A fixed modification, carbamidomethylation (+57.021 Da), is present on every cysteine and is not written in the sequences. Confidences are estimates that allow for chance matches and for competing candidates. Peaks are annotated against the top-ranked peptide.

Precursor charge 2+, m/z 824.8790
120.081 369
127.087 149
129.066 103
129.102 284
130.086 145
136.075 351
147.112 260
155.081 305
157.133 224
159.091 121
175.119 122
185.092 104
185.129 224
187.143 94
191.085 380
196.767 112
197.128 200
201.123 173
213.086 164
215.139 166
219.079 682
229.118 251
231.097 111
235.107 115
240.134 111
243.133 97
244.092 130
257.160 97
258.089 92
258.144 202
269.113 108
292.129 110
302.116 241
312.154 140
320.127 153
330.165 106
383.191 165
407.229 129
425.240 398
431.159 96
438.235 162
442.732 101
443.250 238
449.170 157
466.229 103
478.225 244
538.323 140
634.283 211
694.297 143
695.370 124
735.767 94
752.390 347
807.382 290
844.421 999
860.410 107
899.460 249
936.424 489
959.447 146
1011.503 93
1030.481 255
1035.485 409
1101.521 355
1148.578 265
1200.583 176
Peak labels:
m/z 844.421: y7
m/z 219.079: b2
m/z 191.085: a2
m/z 1101.521: y10
m/z 155.081: b2-CH4SO
m/z 129.102: y1-H2O
m/z 147.112: y1
m/z 1030.481: y9
m/z 302.116: b3-H2O
m/z 634.283: y5
m/z 1200.583: y11
m/z 383.191: int(DPLG)
m/z 449.170: b4
m/z 320.127: b3
m/z 959.447: y8
m/z 130.086: y1-NH3
m/z 312.154: int(TEV-H2O)
m/z 159.091: imm W
m/z 292.129: a3
m/z 330.165: int(TEV)
m/z 431.159: b4-H2O
Candidate peptides:
- M[Oxidation]ATEVAADPLGDEWK: 99%
Modified residues: oxidation on M1 | Calculated monoisotopic mass: 1647.7450 Da | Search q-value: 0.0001 | Taxon: Dicentrarchus labrax | Order taken from the database: M1-A2, P9-L10, G11-W14

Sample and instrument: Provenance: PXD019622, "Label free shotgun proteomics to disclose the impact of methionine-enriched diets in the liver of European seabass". The sample material stems from Dicentrarchus labrax. Conditions of this sample: material: liver; time: 85 days of feeding. Protease for the digest: trypsin. Spectrometer: Q Exactive.